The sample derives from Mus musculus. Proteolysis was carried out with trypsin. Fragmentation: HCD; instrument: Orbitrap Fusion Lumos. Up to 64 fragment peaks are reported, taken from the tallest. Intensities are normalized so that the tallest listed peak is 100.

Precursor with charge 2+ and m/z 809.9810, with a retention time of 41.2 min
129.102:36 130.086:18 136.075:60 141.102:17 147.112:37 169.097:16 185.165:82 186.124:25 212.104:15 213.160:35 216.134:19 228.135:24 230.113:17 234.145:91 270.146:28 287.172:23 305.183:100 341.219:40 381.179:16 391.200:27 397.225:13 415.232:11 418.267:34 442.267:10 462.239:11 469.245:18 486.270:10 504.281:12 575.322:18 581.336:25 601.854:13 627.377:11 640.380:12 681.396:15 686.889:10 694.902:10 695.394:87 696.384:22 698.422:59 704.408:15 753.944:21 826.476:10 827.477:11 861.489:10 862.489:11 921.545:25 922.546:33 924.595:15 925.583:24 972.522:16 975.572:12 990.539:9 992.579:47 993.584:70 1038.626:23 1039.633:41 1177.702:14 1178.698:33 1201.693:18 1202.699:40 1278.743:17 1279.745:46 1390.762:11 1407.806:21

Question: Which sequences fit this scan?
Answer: LVQTK[+57.0215]AILNYIASK, probability 90%

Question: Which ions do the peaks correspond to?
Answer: y1 (147.112), y2 (234.145), y3 (305.183), y4 (418.267), y5 (581.336), y8 (921.545), y9 (992.579), y10 (1177.702), y11 (1278.743), b2 (213.160), b3 (341.219), b4 (442.267), b5 (627.377), b6 (698.422), b8 (924.595), b9 (1038.626), b10 (1201.693), y1-H2O (129.102), y1-NH3 (130.086), y2-H2O (216.134), y3-H2O (287.172), y12-H2O++ (694.902), y12-NH3++ (695.394), b6-NH3 (681.396), a2 (185.165), QT-H2O internal (212.104), VQ internal (228.135), QT internal (230.113), LNY internal (391.200), QTK[+57.0215] internal (415.232), NYIA internal (462.239), QTK[+57.0215]A internal (486.270), ILNY internal (504.281), immonium Y (136.075)

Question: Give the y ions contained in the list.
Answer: y1, y2, y3, y4, y5, y8, y9, y10 and y11.